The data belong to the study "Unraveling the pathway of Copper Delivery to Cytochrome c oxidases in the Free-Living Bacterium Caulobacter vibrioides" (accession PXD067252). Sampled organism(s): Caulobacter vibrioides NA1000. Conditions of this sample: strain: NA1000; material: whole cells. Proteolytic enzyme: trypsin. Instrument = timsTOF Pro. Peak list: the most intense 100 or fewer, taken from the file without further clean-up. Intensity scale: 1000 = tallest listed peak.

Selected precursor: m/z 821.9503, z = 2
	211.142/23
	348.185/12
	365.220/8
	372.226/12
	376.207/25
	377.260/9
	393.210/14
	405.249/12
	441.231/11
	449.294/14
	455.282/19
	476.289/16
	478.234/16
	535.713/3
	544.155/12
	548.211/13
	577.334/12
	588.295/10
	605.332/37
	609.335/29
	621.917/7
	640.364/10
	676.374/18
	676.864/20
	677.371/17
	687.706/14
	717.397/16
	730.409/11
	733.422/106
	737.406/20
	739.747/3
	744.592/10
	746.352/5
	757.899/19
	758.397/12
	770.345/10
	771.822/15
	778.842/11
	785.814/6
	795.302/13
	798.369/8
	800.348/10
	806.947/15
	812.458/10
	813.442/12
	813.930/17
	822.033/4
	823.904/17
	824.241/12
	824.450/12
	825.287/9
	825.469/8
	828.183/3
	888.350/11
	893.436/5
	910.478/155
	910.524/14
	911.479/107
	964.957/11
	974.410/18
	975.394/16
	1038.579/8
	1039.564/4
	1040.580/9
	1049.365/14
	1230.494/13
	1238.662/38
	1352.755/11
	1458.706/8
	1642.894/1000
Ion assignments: 1642.894: precursor, 910.478: y8, 911.479: y8 M+1, 733.422: b6, 1238.662: y11, 605.332: b5, 609.335: y5, 757.899: y13(2+), 676.374: y12(2+), 476.289: b4, 405.249: b3, 577.334: a5, 758.397: y13(2+) M+1, 813.442: precursor-17(2+), 588.295: b5-17, 812.458: b7-18, 377.260: a3, 1038.579: y9, 893.436: y8-17
Suggested sequence: KYLAEKPGFYSAIR
Certainty: 99%
Next best: none found
Theoretical neutral mass: 1641.8879 Da
Mass error: -1.1 ppm
Matched intensity: 72%
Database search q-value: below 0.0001
Measured neutral mass: 1641.886 Da
Residues the ladder does not order: P7-F9, Y10-R14